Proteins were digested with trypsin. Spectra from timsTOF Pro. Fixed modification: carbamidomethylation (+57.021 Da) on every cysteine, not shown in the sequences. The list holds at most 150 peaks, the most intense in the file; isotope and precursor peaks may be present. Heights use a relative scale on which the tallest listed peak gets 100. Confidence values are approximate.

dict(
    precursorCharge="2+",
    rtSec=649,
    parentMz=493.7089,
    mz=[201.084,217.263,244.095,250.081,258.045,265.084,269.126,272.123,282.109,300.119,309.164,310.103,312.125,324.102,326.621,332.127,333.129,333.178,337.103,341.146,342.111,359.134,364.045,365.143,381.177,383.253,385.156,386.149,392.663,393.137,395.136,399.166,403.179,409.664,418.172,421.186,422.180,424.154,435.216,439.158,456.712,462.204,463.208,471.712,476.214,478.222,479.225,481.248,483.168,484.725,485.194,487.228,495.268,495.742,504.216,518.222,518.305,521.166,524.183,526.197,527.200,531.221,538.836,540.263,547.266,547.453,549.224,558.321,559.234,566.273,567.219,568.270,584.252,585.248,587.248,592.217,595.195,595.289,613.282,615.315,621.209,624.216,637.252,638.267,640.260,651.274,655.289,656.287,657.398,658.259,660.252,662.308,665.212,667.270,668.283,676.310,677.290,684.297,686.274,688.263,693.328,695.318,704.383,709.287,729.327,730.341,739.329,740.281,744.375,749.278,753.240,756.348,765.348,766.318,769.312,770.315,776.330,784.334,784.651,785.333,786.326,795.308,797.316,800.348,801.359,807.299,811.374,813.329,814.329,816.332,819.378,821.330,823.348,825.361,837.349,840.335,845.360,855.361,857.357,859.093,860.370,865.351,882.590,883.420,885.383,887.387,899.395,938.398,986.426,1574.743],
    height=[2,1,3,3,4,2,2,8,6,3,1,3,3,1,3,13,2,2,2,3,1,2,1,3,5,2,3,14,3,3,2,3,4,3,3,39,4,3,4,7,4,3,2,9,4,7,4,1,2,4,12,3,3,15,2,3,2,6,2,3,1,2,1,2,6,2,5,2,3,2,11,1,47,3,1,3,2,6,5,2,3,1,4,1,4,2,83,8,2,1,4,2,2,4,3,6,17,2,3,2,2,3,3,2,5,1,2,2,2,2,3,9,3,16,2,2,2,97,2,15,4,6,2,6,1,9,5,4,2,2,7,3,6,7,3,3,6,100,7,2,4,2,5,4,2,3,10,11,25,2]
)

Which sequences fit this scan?
MAEAYCNK
Confidence in the match: 99%
Could also be: -

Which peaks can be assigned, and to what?
855.361 y7, 784.334 y6, 655.289 y5, 584.252 y4, 421.186 y3, 766.318 y6-H2O, 785.333 y6 isotope, 332.127 b3, 485.194 parent-NH3^2+, 567.219 y4-NH3, 272.123 int. AEA, 656.287 y5 isotope, 385.156 b4-H2O, 837.349 y7-H2O, 392.663 y6^2+, 395.136 int. AYC, 524.183 int. EAYC, 333.129 b3 isotope, 324.102 int. YC, 638.267 y5-NH3

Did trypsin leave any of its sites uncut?
Zero missed sites.

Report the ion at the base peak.
m/z 855.361 = y7; the last 7 residues (AEAYCNK), charge 1+.